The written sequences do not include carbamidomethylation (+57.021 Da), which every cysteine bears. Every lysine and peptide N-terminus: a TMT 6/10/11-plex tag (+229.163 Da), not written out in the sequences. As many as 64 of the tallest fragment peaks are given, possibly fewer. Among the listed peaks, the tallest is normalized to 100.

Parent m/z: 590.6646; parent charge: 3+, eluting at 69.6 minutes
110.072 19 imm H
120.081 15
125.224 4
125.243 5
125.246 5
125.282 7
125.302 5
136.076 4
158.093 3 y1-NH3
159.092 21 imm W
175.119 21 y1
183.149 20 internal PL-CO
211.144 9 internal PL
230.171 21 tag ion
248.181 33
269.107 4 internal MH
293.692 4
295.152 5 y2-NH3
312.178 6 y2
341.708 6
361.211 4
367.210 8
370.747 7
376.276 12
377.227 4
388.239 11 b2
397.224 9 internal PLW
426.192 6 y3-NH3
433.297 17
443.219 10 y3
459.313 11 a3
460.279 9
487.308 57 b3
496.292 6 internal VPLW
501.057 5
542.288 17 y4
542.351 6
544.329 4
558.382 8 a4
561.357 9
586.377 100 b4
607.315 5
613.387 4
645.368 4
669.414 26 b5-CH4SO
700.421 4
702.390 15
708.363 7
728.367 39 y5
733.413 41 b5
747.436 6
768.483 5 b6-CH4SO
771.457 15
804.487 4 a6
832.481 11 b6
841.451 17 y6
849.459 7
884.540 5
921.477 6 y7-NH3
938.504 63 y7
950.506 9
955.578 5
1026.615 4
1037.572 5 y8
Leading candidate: GTVVM(ox)VPLWVMHR (very high)
Formula: C78[13C]4H133N20[15N]O18S2 | Mass error: +2.0 ppm | Matched intensity: 69% | Backbone bonds with an ion: 11 of 12 | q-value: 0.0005 | Source protein: Cytochrome P450 3A (FOXK1, A0A8C4Z7K3) | Neutral mass: 1768.972 Da
Probably co-isolated: M(ox)VMTLTFGGIQATR (3+, m/z 590.99): 607.32: b3, 645.37: y6, 702.39: y7, 708.36: b4, 849.46: y8, 950.51: y9

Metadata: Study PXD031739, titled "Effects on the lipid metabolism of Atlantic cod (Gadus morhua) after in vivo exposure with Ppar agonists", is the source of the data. In terms of species, the sample is from Gadus morhua. Sample conditions: material: liver. For digestion, trypsin was used. The peptide ions were fragmented by HCD; the mass spectrometer was Q Exactive.